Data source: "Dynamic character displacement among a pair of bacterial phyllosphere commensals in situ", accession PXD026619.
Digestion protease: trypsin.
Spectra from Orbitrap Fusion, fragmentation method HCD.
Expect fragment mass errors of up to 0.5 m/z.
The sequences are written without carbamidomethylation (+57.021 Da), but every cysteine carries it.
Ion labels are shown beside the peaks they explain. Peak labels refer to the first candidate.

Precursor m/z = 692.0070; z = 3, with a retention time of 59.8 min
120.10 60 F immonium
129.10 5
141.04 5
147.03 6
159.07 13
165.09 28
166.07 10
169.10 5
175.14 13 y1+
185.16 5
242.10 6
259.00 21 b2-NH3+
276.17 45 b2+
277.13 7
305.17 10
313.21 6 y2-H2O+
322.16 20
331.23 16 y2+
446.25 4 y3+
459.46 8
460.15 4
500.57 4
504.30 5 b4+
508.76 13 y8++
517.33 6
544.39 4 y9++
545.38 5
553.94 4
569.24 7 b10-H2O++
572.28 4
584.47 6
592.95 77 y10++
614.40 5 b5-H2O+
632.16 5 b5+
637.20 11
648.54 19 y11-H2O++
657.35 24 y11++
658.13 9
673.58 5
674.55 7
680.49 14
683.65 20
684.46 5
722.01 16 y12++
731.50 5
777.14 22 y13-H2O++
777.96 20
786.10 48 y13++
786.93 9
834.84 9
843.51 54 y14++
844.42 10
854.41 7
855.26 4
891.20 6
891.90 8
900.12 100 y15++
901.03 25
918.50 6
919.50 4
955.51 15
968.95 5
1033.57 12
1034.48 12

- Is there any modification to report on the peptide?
  Modifications to report: none.

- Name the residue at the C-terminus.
  R (arginine).

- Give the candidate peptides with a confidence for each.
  {"FQLDQEEPAPTLVCDRR": "very high"}

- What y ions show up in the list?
  y1, y2, y3, y8, y9, y10, y11, y12, y13, y14 and y15.

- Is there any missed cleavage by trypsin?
  n = 1; after R16.